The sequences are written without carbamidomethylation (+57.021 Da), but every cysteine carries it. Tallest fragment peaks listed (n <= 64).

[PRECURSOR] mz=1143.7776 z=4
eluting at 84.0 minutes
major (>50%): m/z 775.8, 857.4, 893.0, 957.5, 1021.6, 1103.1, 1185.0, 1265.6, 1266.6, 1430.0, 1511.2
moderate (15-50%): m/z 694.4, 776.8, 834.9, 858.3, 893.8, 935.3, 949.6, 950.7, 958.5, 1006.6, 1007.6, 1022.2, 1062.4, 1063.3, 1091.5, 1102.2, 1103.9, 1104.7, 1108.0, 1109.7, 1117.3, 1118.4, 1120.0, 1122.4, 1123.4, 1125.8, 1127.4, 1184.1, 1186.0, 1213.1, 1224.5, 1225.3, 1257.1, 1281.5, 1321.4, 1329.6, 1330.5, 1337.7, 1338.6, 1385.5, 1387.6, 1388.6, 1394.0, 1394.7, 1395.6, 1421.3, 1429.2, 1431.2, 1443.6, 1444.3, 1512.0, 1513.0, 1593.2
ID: RHPYFYAPELLYYAEQYNEILTQCCAEADKESCLTPK as its M+1 isotope
P(correct): 0.15
Competing matches: RHPYFYAPELLYYAEQYNEILTQ[+0.9840]CCAEADKESCLTPK (prob. 0.10); RHPYFYAPELLYYAEQYN[+0.9840]EILTQCCAEADKESCLTPK (prob. 0.05); none of these (prob. 0.70)
Precursor neutral mass: 4571.081 Da (M+1 peak)
Peak labels (first sequence):
694.4 → b11^2+
775.8 → b12^2+
834.9 → y14^2+
857.4 → b13^2+
893.0 → b14^2+
935.3 → b7
957.5 → b15^2+
1021.6 → b16^2+
1062.4 → y18^2+ or y26^3+
1103.1 → b17^2+
1127.4 → y19^2+
1184.1 → y20^2+
1213.1 → y30^3+
1224.5 → b19^2+
1265.6 → y21^2+
1281.5 → b20^2+
1329.6 → y22^2+
1337.7 → b21^2+
1387.6 → b11
1394.0 → y23^2+
1430.0 → y24^2+
1511.2 → y25^2+
1593.2 → y26^2+

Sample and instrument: Experimental condition: material: liver. The protease here was trypsin. Ion dissociation was performed by CID. MS2 resolution: low (0.5 m/z tolerance).